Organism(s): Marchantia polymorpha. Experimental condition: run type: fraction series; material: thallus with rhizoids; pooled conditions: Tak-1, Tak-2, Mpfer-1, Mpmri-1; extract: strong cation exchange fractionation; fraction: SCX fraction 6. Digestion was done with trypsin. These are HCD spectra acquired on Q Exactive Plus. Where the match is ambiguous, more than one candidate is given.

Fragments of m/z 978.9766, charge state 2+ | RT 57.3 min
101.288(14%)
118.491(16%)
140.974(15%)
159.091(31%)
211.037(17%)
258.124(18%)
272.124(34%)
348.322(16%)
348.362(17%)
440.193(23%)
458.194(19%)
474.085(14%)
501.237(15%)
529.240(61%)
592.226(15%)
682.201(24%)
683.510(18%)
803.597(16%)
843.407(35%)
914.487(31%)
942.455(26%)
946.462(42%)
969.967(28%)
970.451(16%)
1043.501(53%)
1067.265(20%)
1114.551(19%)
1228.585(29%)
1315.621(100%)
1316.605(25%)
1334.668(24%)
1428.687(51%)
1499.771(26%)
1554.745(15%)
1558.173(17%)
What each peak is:
m/z 159.091: Imm-W
m/z 258.124: int. AW
m/z 272.124: b3
m/z 440.193: b4-H2O
m/z 529.240: b5
m/z 843.407: b8
m/z 942.455: y9
m/z 969.967: precursor-H2O++
m/z 970.451: precursor-NH3++
m/z 1043.501: y10
m/z 1114.551: y11
m/z 1228.585: y12
m/z 1315.621: y13
m/z 1428.687: y14
m/z 1499.771: y15
Peptide matches:
1) EAAWAISNATSGGTHDQIK (0.90)
Molecular formula: C83H129N25O30; Error: +2.5 ppm; Share of listed intensity explained: 59%; Bond coverage: 8 of 18; Observed mass: 1955.939 Da; Order not fixed by the main ion series: E1-A3, S11-K19